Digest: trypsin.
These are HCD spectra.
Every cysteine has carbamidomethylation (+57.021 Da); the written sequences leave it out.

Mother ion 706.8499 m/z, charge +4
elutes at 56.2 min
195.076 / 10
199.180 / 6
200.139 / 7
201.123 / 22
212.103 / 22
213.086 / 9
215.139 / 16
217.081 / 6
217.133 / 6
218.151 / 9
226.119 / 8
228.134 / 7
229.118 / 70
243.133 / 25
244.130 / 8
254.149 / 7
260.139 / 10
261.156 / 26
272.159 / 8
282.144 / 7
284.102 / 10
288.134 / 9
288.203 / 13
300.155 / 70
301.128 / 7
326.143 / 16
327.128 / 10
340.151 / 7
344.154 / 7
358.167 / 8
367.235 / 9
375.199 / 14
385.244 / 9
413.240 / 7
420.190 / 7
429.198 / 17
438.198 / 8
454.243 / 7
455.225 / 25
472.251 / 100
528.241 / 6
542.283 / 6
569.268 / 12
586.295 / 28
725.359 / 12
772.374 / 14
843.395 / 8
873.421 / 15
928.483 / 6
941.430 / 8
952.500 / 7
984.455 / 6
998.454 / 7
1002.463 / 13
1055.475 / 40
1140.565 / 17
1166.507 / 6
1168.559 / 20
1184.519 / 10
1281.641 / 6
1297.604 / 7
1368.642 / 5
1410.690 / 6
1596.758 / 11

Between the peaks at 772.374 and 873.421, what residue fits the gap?
A residue mass of 101.048, that of threonine (T), matches the observed gap of 101.047.

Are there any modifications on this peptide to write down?
No modification to report.

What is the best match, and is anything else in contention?
LDALEPDNRIESEGGLIETWNPNNK
How sure: 99%
Also possible: none found

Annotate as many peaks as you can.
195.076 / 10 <none>
199.180 / 6 <none>
200.139 / 7 <none>
201.123 / 22 <a2>
212.103 / 22 <int. NP>
213.086 / 9 <int. PD>
215.139 / 16 <int. LE-CO>
217.081 / 6 <int. ES>
217.133 / 6 <none>
218.151 / 9 <none>
226.119 / 8 <none>
228.134 / 7 <int. GGL>
229.118 / 70 <b2>
243.133 / 25 <int. LE>
244.130 / 8 <y2-NH3>
254.149 / 7 <none>
260.139 / 10 <int. TW-CO>
261.156 / 26 <y2>
272.159 / 8 <a3>
282.144 / 7 <b3-H2O>
284.102 / 10 <none>
288.134 / 9 <int. TW>
288.203 / 13 <none>
300.155 / 70 <b3>
301.128 / 7 <int. WN>
326.143 / 16 <int. NPN>
327.128 / 10 <int. PDN>
340.151 / 7 <none>
344.154 / 7 <none>
358.167 / 8 <none>
367.235 / 9 <none>
375.199 / 14 <y3>
385.244 / 9 <a4>
413.240 / 7 <b4>
420.190 / 7 <none>
429.198 / 17 <int. DALE>
438.198 / 8 <none>
454.243 / 7 <y4-H2O>
455.225 / 25 <y4-NH3>
472.251 / 100 <y4>
528.241 / 6 <none>
542.283 / 6 <b5>
569.268 / 12 <y5-NH3>
586.295 / 28 <y5>
725.359 / 12 <int. PDNRIE>
772.374 / 14 <y6>
843.395 / 8 <none>
873.421 / 15 <y7>
928.483 / 6 <none>
941.430 / 8 <none>
952.500 / 7 <none>
984.455 / 6 <y8-H2O>
998.454 / 7 <none>
1002.463 / 13 <y8>
1055.475 / 40 <none>
1140.565 / 17 <none>
1166.507 / 6 <none>
1168.559 / 20 <b21-NH3++>
1184.519 / 10 <none>
1281.641 / 6 <none>
1297.604 / 7 <none>
1368.642 / 5 <none>
1410.690 / 6 <none>
1596.758 / 11 <b15>

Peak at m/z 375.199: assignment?
m/z 375.199 corresponds to y3, i.e. the last 3 residues (NNK), charge 1+.

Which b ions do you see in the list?
b2, b3, b4, b5 and b15.

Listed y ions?
y2, y3, y4, y5, y6, y7 and y8.